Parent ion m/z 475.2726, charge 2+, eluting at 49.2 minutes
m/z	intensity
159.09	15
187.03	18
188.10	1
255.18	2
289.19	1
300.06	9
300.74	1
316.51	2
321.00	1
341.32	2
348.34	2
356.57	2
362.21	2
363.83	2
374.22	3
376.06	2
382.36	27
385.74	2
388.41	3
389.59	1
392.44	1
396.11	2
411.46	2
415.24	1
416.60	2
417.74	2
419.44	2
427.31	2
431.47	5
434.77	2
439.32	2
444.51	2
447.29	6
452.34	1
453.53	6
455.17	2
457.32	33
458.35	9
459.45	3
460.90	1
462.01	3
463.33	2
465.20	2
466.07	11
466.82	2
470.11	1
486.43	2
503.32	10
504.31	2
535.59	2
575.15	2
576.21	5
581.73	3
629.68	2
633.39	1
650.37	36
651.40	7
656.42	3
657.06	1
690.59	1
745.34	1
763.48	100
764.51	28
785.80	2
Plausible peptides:
* SVLFENLK (probable, 95%)
Modifications: none
Monoisotopic mass: 948.5280 Da
Bonds covered: 4 of 7
Protein match: succinate dehydrogenase (GRAN_3202, A0A4Q0SYP8)
Neutral mass: 948.531 Da
Annotation:
- y3, 374.22
- y4, 503.32
- y5, 650.37
- y6, 763.48
- y6(2+), 382.36
- b2, 187.03
- b3, 300.06
- b4, 447.29
- b5, 576.21
- a2, 159.09
- parent-H2O(2+), 466.07
- y4 M+1, 504.31
- y5 M+1, 651.40
- y6 M+1, 764.51

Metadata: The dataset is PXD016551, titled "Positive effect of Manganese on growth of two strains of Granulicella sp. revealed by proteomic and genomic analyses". This sample is of Granulicella sp. origin. The study tests how manganese, the trace element that best enhanced growth, changes the cytosolic proteome of two Acidobacteria strains (Granulicella sp. 5B5 and WH15) isolated from decaying wood. Cultures grown in PSYL5 medium with MnCl2 or without trace elements were harvested at day 4 in triplicate, and protein lanes were cut into gel slices for LC-MS/MS. Proteolytic enzyme: trypsin. Instrument = LTQ Orbitrap Velos; fragmentation = CID. Fragment m/z values are accurate only to about 0.5.